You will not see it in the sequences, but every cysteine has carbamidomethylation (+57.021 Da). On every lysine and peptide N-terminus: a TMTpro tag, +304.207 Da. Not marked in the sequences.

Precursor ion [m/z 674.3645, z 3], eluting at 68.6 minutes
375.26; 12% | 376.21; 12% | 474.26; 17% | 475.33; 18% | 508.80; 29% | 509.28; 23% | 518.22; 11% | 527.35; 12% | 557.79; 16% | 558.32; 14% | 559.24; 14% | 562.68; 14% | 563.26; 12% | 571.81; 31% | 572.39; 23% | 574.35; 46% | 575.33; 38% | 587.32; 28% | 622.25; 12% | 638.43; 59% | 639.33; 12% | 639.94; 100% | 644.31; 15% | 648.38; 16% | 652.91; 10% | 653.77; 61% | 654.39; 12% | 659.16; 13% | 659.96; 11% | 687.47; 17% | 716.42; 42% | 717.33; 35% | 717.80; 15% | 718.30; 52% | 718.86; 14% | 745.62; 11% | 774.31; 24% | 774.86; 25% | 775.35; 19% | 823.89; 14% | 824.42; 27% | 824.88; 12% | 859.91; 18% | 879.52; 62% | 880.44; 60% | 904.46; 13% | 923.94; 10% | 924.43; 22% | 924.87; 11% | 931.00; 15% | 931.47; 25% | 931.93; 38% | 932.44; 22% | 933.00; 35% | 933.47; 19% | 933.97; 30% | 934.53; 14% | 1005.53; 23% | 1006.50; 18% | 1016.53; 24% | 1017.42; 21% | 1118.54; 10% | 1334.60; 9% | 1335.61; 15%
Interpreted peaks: {"y3": 375.26, "b1": 376.21, "y4": 474.26, "b2": 475.33, "y8(2+)": 508.80, "b8(2+)": 571.81, "b3": 574.35, "y5": 587.32, "b9-H2O(2+)": 644.31, "b9(2+)": 653.77, "b4": 687.47, "y6": 716.42, "b10(2+)": 718.30, "b11(2+)": 774.86, "b12(2+)": 824.42, "y7": 879.52, "b6": 904.46, "b14(2+)": 923.94, "b7": 1005.53, "b7 M+1": 1006.50, "y8": 1016.53, "y11": 1334.60}
Leading candidate: AVVLGCTHYELVAER - 0.99
Mods: only the fixed ones
Molecular formula: C83[13C]7H146N22[15N]2O26S
Share of listed intensity explained: 39%
Bond coverage: 12 of 14
Precursor neutral mass: 2020.072 Da
Order not shown by the fragments: G5-C6, A13-E14

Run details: The sample analysed here came from Streptomyces formicae. The sample: material: whole-cell biomass; medium: SFM agar; time: 5 days growth. Enzymatic digestion was performed using trypsin. These are CID spectra acquired on Orbitrap Eclipse. Fragments were measured at unit resolution, so match them within 0.5 m/z.